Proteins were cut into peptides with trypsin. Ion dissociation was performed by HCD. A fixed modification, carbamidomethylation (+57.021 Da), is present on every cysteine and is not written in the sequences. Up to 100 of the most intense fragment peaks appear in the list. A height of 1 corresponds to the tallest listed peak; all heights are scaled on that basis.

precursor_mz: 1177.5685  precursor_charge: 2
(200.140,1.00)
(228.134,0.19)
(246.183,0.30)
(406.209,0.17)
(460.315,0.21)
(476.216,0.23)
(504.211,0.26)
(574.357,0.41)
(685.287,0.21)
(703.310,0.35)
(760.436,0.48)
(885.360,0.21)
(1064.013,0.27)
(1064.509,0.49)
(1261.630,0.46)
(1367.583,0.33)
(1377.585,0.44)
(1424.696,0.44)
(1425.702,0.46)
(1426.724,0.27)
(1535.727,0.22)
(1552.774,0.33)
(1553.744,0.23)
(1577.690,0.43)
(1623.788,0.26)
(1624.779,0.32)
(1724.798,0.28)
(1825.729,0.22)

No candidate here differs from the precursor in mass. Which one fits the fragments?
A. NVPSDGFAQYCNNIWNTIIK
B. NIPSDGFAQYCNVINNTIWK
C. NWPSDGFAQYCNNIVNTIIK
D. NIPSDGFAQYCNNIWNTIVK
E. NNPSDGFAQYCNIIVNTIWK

D fits best. Matched b and y ions per candidate: 0 for A, 7 for B, 0 for C, 11 for D and 1 for E.

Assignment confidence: confident, 99%
Assignments:
200.140: a2
228.134: b2
246.183: y2
460.315: y4
504.211: int PSDGF
574.357: y5
760.436: y6
1064.013: y18^2+
1064.509: y18^2+ isotope
1261.630: y10
1367.583: b12
1424.696: y11
1425.702: y11 isotope
1535.727: y12-NH3
1552.774: y12
1577.690: b14-NH3
1623.788: y13
1624.779: y13 isotope